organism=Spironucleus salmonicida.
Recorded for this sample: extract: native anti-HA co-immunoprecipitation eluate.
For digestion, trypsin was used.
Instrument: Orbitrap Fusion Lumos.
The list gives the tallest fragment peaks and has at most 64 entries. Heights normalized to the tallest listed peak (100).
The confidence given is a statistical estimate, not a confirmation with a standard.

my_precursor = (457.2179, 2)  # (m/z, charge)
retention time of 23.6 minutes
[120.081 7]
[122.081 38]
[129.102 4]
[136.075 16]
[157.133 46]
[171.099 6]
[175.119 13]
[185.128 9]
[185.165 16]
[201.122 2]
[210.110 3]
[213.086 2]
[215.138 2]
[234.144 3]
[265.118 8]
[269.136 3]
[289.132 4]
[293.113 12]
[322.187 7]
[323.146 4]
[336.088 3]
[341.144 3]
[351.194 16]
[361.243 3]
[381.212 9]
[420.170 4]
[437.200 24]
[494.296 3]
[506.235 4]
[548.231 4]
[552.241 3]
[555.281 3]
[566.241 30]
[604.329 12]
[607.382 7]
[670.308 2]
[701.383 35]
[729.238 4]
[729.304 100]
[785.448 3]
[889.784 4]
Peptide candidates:
  AIYEMMR - 98%
Formula: C39H64N10O11S2; Theoretical neutral mass: 912.4197 Da; Explained intensity: 56%; Bond coverage: 4 of 6; Species: Spironucleus salmonicida; Order not fixed by the main ion series: A1-I2
Peak labels:
| m/z | ion |
|---|---|
| 136.075 | immonium Y |
| 157.133 | a2 |
| 175.119 | y1 |
| 185.128 | b2 |
| 265.118 | YE-CO internal |
| 289.132 | y2-NH3 |
| 293.113 | YE internal |
| 420.170 | y3-NH3 |
| 437.200 | y3 |
| 548.231 | y4-H2O |
| 566.241 | y4 |
| 729.304 | y5 |